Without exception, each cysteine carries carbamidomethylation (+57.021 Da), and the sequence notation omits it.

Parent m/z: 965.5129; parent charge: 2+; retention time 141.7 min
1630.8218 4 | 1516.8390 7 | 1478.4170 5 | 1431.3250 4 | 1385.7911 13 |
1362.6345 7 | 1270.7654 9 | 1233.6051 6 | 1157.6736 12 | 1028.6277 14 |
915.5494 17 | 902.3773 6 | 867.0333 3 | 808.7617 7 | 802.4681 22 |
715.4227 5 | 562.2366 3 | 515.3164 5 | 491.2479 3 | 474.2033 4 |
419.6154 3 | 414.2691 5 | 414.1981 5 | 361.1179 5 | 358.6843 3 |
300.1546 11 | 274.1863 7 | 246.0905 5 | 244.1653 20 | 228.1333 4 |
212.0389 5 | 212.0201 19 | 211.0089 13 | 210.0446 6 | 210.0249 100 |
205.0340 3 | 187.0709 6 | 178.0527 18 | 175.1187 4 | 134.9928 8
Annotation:
ion	m/z
y2	244.1653
y4	414.2691
y5	515.3164
y7	715.4227
y8	802.4681
y9	915.5494
y10	1028.6277
y11	1157.6736
y12	1270.7654
y13	1385.7911
y14	1516.8390
b2	187.0709
b3	300.1546
b4	414.1981
b8	902.3773
int NMD	361.1179
int LNMD	474.2033
Rank 1: DALNMDLELISSITGLPK
Assignment confidence: 99%
Calculated monoisotopic mass: 1929.0129 Da; Error: -0.8 ppm; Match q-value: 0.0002; Precursor neutral mass: 1929.011 Da; Order taken from the database: D1-A2, S12-I13, G15-L16, P17-K18

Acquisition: The study's record names Leishmania tarentolae and Trypanosoma cruzi cruzi. Proteolytic enzyme: trypsin. Mass spectrometer used: Q Exactive.